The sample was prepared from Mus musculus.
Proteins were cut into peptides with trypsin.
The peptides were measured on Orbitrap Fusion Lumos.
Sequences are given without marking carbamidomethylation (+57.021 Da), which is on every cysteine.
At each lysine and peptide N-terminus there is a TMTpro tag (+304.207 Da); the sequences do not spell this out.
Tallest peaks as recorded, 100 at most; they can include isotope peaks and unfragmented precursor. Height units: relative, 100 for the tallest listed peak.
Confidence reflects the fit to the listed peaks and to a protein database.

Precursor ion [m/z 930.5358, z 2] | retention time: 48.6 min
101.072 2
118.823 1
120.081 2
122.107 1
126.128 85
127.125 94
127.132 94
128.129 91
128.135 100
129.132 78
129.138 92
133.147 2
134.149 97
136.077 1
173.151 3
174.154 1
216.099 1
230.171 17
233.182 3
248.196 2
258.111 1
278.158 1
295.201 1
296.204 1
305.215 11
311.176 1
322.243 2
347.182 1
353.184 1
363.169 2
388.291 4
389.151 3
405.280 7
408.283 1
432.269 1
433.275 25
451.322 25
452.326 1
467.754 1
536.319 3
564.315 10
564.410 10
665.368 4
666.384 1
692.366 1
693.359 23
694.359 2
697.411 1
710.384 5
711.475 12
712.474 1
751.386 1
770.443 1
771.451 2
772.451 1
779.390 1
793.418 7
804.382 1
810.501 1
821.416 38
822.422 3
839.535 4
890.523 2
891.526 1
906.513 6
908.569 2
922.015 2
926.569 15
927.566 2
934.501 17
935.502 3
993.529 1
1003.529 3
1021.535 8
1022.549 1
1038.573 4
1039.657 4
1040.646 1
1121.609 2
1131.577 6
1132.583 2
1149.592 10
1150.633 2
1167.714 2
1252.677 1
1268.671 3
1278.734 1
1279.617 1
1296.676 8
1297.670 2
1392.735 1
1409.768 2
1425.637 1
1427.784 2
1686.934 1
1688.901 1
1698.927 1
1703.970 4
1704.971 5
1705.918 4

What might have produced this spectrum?
QMEQISQFLK - 0.99

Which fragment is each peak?
101.072 immonium Q | 120.081 immonium F | 126.128 reporter ion | 127.125 reporter ion | 127.132 reporter ion | 128.129 reporter ion | 128.135 reporter ion | 129.132 reporter ion | 129.138 reporter ion | 133.147 reporter ion | 134.149 reporter ion | 216.099 int. SQ | 258.111 int. EQ | 305.215 cleaved tag | 363.169 int. SQF | 389.151 int. MEQ | 405.280 a1 | 433.275 b1 | 451.322 y1 | 452.326 y1 13C | 536.319 a2 | 564.315 b2 | 564.410 y2 | 665.368 a3 | 693.359 b3 | 694.359 b3 13C | 711.475 y3 | 712.474 y3 13C | 793.418 a4 | 804.382 b4-NH3 | 821.416 b4 | 822.422 b4 13C | 839.535 y4 | 906.513 a5 | 908.569 y5-H2O | 922.015 p-NH3++ | 926.569 y5 | 927.566 y5 13C | 934.501 b5 | 935.502 b5 13C | 1003.529 b6-H2O | 1021.535 b6 | 1039.657 y6 | 1131.577 b7-H2O | 1132.583 b7-H2O 13C | 1149.592 b7 | 1167.714 y7 | 1268.671 a8 | 1278.734 y8-H2O | 1296.676 b8 | 1297.670 b8 13C | 1392.735 b9-NH3 | 1409.768 b9 | 1427.784 y9

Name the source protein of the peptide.
Transgelin-3 (Tagln3, Q9R1Q8), residues 89 to 98.

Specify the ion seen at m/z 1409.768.
Ion b9 is the peak at m/z 1409.768: the first 9 residues (QMEQISQFL), charge 1+.